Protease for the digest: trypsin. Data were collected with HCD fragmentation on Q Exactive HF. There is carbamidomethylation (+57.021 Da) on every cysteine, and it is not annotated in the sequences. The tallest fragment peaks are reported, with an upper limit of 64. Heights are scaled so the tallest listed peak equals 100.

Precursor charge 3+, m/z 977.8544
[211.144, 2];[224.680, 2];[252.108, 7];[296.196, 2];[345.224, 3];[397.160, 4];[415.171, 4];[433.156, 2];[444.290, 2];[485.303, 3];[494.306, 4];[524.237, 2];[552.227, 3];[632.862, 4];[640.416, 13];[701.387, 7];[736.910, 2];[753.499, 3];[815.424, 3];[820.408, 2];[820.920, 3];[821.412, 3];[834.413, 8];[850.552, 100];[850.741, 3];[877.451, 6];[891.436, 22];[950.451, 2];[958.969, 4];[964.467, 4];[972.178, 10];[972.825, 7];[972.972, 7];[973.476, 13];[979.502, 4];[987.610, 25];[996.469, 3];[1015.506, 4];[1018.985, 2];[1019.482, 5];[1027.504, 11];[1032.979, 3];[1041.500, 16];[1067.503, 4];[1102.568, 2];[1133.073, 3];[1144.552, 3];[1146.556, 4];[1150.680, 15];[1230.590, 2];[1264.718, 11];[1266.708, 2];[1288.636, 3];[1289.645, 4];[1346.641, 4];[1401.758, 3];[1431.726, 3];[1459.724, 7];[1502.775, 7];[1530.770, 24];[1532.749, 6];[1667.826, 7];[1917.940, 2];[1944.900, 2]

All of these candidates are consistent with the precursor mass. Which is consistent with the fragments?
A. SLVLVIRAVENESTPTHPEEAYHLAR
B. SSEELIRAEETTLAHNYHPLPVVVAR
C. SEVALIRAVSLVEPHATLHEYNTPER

Option B. Matched b and y ions stand at 0 for A, 27 for B and 0 for C.

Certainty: 0.99
Fragment ions:
211.144 internal PL
252.108 internal HN
296.196 internal PVV
345.224 y3
415.171 internal HNY
433.156 b4
444.290 y4
494.306 y9++
552.227 internal HNYH
632.862 y11++
640.416 y6
701.387 y12++
736.910 y13++
753.499 y7
815.424 b7
834.413 b15++
850.552 y8
891.436 b16++
964.467 b17-NH3++
972.178 p-NH3+++
972.972 b17++
973.476 b17++ 13C
987.610 y9
1015.506 b9
1032.979 b18-NH3++
1041.500 b18++
1144.552 b10
1146.556 b20++
1150.680 y10
1264.718 y11
1346.641 b12
1401.758 y12
1431.726 a13
1459.724 b13
1502.775 a14
1530.770 b14
1667.826 b15
1944.900 b17